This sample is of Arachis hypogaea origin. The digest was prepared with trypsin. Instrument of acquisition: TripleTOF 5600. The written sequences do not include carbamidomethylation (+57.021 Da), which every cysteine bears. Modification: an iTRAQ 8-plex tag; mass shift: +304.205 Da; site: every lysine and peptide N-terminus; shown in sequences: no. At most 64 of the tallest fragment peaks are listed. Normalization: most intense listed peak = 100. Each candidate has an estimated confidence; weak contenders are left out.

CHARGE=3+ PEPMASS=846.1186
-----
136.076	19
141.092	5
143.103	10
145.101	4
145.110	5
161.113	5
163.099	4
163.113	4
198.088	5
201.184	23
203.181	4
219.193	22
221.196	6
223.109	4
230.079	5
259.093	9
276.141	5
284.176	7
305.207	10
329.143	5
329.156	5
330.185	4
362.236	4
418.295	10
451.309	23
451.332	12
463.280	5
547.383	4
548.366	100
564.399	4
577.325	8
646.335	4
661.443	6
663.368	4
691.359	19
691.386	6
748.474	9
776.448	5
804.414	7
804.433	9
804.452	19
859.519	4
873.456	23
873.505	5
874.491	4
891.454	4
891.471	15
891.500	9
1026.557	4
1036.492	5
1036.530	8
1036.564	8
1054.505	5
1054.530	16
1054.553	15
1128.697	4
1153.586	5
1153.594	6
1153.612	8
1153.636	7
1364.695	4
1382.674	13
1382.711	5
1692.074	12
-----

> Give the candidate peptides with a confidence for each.
GTNNLSYVGGDMFQSIPK
Certainty: confident, 99%

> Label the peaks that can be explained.
136.076 -> Imm-Y, 329.143 -> int VGGD, 362.236 -> b1, 451.309 -> y1, 463.280 -> b2, 548.366 -> y2, 577.325 -> b3, 661.443 -> y3, 663.368 -> a4, 691.359 -> b4, 748.474 -> y4, 776.448 -> a5, 804.452 -> b5, 859.519 -> y5-NH3, 873.456 -> b6-H2O, 891.471 -> b6, 1036.530 -> b7-H2O, 1054.553 -> b7, 1153.612 -> b8, 1364.695 -> b11-H2O, 1382.674 -> b11

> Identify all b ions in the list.
b1, b2, b3, b4, b5, b6, b7, b8 and b11.

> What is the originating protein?
isoflavone 7-O-methyltransferase (Ahy_Scaffold8g108560, A0A444WNI1), residues 231 to 248.

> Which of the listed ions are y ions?
y1, y2, y3 and y4.

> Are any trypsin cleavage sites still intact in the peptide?
Missed cleavages: none.